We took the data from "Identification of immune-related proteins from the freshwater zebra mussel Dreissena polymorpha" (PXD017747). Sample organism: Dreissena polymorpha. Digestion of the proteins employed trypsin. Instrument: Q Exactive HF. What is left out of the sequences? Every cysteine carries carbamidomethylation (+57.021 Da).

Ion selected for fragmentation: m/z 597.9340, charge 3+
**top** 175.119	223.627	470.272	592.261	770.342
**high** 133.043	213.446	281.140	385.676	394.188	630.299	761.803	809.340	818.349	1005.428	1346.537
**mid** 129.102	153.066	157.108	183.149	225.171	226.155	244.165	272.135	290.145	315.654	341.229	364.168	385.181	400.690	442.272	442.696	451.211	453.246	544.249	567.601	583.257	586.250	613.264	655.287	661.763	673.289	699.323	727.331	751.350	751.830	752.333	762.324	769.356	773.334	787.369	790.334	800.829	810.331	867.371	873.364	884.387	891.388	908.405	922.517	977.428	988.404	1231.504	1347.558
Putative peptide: RIAECCTNPEDRDR, probability 99%
Formula: C68H114N26O27S2
Calculated mass: 1790.7788 Da
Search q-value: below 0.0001
Protein: Vinculin (DPMN_012852, A0A9D4N7T8)
Residues: 287-300
Stretches of unproven order: P9-E10
Annotated peaks: {"133.043": "immonium C(cam)", "157.108": "y1-H2O", "175.119": "y1", "223.627": "y3++", "272.135": "y2-H2O", "281.140": "y4++", "290.145": "y2", "315.654": "b5++", "341.229": "b3", "385.181": "y6-H2O++", "385.676": "y6-NH3++", "394.188": "y6++", "442.696": "y7-NH3++", "451.211": "y7++", "453.246": "b4-NH3", "470.272": "b4", "544.249": "y4-NH3", "592.261": "parent-NH3+++", "630.299": "b5", "661.763": "y10++", "673.289": "y5-NH3", "751.830": "b12++", "752.333": "b12++ iso1", "761.803": "y12++", "769.356": "y6-H2O", "770.342": "y6-NH3", "787.369": "y6", "790.334": "b6", "800.829": "b13-NH3++", "809.340": "b13++", "818.349": "y13++", "873.364": "b7-H2O", "884.387": "y7-NH3", "891.388": "b7", "977.428": "a8", "988.404": "b8-NH3", "1005.428": "b8", "1231.504": "b10", "1346.537": "b11"}